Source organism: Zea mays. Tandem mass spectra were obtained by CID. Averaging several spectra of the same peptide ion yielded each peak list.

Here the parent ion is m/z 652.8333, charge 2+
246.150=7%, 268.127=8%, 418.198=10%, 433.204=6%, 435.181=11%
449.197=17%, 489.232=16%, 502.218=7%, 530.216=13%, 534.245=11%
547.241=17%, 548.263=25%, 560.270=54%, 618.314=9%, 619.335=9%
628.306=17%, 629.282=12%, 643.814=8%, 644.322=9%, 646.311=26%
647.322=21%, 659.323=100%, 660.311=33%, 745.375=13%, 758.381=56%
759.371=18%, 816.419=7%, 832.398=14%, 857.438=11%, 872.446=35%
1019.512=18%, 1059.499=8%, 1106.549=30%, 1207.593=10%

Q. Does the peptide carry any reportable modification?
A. The answer is no.

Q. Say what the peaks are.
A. 246.150 [y2 +AR]; 418.198 [y4 +GD]; 489.232 [y5 +A]; 560.270 [y6 +A]; 659.323 [y7 +V]; 872.446 [y9 +NV]; 1019.512 [y10 +F]; 1106.549 [y11 +S]; 1207.593 [y12 +T]; 433.204 [b4]; 547.241 [b5 +N]; 646.311 [b6 +V]; 745.375 [b7 +V]; 816.419 [b8 +A]; 1059.499 [b11 +AGD]; 268.127 [b3-H2O]; 530.216 [b5-NH3]; 628.306 [b6-H2O]; 629.282 [b6-NH3]; 618.314 [a6]; 643.814 [prec-H2O++]; 644.322 [prec-NH3++]; 647.322 [b6 M+1]

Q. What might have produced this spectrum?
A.
1. PTSFNVVAAGDAR - near certain

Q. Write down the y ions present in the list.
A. y2, y4, y5, y6, y7, y9, y10, y11 and y12.

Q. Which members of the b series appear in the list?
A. b4, b5, b6, b7, b8 and b11.